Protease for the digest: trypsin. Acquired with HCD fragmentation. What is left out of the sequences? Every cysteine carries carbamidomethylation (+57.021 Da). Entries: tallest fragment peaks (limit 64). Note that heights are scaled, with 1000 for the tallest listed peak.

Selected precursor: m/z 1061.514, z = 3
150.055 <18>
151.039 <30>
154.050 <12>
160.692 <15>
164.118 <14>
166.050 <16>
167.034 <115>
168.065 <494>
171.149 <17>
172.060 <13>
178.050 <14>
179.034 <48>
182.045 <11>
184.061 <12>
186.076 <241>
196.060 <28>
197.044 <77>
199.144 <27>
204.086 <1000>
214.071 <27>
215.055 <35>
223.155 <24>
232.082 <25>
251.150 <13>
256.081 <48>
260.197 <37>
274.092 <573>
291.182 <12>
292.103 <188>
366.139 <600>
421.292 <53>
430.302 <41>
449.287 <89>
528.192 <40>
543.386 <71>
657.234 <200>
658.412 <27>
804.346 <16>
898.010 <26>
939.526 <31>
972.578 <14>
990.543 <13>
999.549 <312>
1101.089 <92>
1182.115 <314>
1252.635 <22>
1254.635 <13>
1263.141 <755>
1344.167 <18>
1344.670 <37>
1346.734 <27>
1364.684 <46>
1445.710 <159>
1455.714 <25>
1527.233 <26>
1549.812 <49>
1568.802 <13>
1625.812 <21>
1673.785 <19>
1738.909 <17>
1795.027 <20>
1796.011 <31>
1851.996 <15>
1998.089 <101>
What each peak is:
- y2 +IK, 260.197
- y4 +GL, 430.302
- y5 +I, 543.386
- y6 +D, 658.412
- y9 +SQV, 972.578
- y12 +PNY, 1346.734
- b2 +VV, 199.144
- b4 +LH, 449.287
- b11, 1252.635
- a2, 171.149
- a4, 421.292
- ox HexNAc-2H2O, 168.065
- ox HexNAc-H2O, 186.076
- ox HexNAc, 204.086
- ox NeuAc-H2O, 274.092
- ox NeuAc, 292.103
- ox HexHexNAc, 366.139
- ox Hex2HexNAc, 528.192
- ox HexHexNAcNeuAc, 657.234
- Y0^2, 898.010
- Y1^2, 999.549
- Y2^2, 1101.089
- Y3^2, 1182.115
- Y4^2, 1263.141
- Y5^2, 1344.167
- Y1, 1998.089
- int(LH-CO), 223.155
- int(LH), 251.150
- Y5^2 isotope, 1344.670
Rank 1: VVLHPN[Glycan:HexNAc3Hex3NeuAc1]YSQVDIGLIK via the M+1 peak
Confidence in the match: 90%
Elemental formula: C136H221N25O61
Calculated monoisotopic mass: 3180.4960 Da
Order not fixed by the main ion series: L3-H4, P5-Y7, S8-V10, G13-L14, I15-K16